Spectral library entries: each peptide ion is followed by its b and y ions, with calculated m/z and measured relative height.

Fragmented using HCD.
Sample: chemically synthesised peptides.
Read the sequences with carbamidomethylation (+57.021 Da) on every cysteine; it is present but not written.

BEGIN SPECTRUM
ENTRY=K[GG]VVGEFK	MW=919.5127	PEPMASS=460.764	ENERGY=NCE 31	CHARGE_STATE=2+
m/z (Th),I(rel),label
147.113,35,y1
294.181,49,y2
314.177,1,b5^2
342.214,10,b2
423.224,7,y3
441.282,12,b3
480.245,46,y4
579.314,100,y5
678.382,30,y6
774.414,5,b6
END SPECTRUM

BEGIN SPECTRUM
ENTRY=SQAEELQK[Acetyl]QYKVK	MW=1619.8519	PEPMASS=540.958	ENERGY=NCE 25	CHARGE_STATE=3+
m/z (Th),I(rel),label
147.113,1,y1
216.098,16,b2
287.135,2,b3
482.285,1,y7^2
538.827,3,y8^2
603.348,5,y9^2
665.398,1,y5
667.869,14,y10^2
703.388,100,y11^2
767.417,1,y12^2
835.504,1,y6
END SPECTRUM

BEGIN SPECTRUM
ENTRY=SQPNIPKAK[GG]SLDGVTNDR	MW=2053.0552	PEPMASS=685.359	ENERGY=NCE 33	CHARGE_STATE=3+
m/z (Th),I(rel),label
175.119,20,y1
216.098,36,b2
313.151,3,b3
505.237,18,y4
540.278,3,b5
604.305,7,y5
661.326,43,y6
709.373,11,y12^2
757.900,100,y13^2
776.353,23,y7
814.442,17,y14^2
871.463,11,y15^2
889.437,11,y8
919.990,68,y16^2
976.469,29,y9
1218.607,12,y10
1289.644,14,y11
1417.739,4,y12
1514.792,23,y13
END SPECTRUM

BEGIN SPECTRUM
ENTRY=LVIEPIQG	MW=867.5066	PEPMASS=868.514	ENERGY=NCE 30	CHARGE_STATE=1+
m/z (Th),I(rel),label
204.098,56,y2
213.160,34,b2
317.182,9,y3
326.244,16,b3
414.235,100,y4
455.286,13,b4
543.277,9,y5
552.339,5,b5
665.423,6,b6
END SPECTRUM

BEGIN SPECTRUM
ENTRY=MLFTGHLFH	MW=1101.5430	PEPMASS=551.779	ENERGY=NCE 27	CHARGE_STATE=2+
m/z (Th),I(rel),label
156.077,60,y1
245.132,54,b2
303.145,10,y2
305.658,2,y5^2
356.182,8,y6^2
392.200,9,b3
416.229,9,y3
429.716,53,y7^2
486.259,24,y8^2
493.248,3,b4
553.288,9,y4
610.310,30,y5
687.328,4,b6
711.357,48,y6
800.412,5,b7
858.426,100,y7
947.481,12,b8
971.510,15,y8
END SPECTRUM

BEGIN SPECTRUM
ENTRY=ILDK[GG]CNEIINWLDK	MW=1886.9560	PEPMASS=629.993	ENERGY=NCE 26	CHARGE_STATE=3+
m/z (Th),I(rel),label
147.113,3,y1
227.175,26,b2
262.140,11,y2
342.202,5,b3
375.224,8,y3
394.719,5,y6^2
429.711,3,b6^2
451.261,4,y7^2
494.232,24,b7^2
550.774,10,b8^2
561.303,12,y4
572.803,1,y9^2
584.340,3,b4
607.316,2,b9^2
652.819,3,y10^2
664.337,1,b10^2
675.346,45,y5
757.377,2,b11^2
773.888,11,y11^2
788.430,100,y6
831.401,70,y12^2
858.414,4,b6
887.943,32,y13^2
901.514,39,y7
987.456,30,b7
1030.557,8,y8
1100.541,11,b8
1144.600,4,y9
1213.625,1,b9
1304.630,5,y10
END SPECTRUM

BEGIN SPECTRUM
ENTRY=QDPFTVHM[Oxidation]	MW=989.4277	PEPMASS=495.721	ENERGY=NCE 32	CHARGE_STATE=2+
m/z (Th),I(rel),label
166.053,89,y1
244.093,33,b2
303.112,100,y2
374.178,61,y6^2
402.181,22,y3
413.198,3,b7^2
503.228,55,y4
650.297,48,y5
747.349,73,y6
862.376,3,y7
END SPECTRUM

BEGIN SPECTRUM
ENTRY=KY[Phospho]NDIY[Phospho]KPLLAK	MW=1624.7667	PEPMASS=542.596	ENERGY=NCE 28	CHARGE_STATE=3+
m/z (Th),I(rel),label
147.113,57,y1
218.150,46,y2
271.189,8,y5^2
331.234,31,y3
335.237,6,y6^2
372.132,23,b2
444.318,5,y4
456.751,31,y7^2
486.175,7,b3
513.293,34,y8^2
541.371,99,y5
591.735,6,b8^2
601.202,100,b4
648.277,37,b9^2
669.466,23,y6
704.819,23,b10^2
714.286,49,b5
740.338,25,b11^2
749.343,28,y11^2
912.495,47,y7
957.315,52,b6
1085.410,13,b7
END SPECTRUM

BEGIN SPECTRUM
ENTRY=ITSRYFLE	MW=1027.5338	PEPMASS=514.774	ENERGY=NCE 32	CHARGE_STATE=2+
m/z (Th),I(rel),label
148.060,44,y1
215.139,12,b2
261.145,18,y2
311.171,2,b5^2
384.706,3,b6^2
458.272,15,b4
621.336,15,b5
727.377,4,y5
768.404,81,b6
814.409,87,y6
881.488,31,b7
915.457,100,y7
END SPECTRUM

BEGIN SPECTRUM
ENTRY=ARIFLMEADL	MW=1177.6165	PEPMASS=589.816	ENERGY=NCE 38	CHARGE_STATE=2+
m/z (Th),I(rel),label
132.102,59,y1
228.146,14,b2
247.129,44,y2
318.166,2,y3
341.230,6,b3
488.298,27,b4
601.382,74,b5
732.423,72,b6
861.465,100,b7
932.502,18,b8
1047.529,62,b9
END SPECTRUM

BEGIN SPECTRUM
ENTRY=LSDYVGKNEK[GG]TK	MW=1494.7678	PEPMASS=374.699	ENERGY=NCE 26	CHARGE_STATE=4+
m/z (Th),I(rel),label
147.113,7,y1
201.123,10,b2
248.160,14,y2
316.150,18,b3
394.216,4,y9^3
431.243,41,y6^2
459.754,100,y7^2
461.569,4,y11^3
479.214,8,b4
490.298,7,y3
509.288,51,y8^2
590.820,58,y9^2
619.341,7,y4
648.333,20,y10^2
733.384,24,y5
861.479,7,y6
918.500,12,y7
END SPECTRUM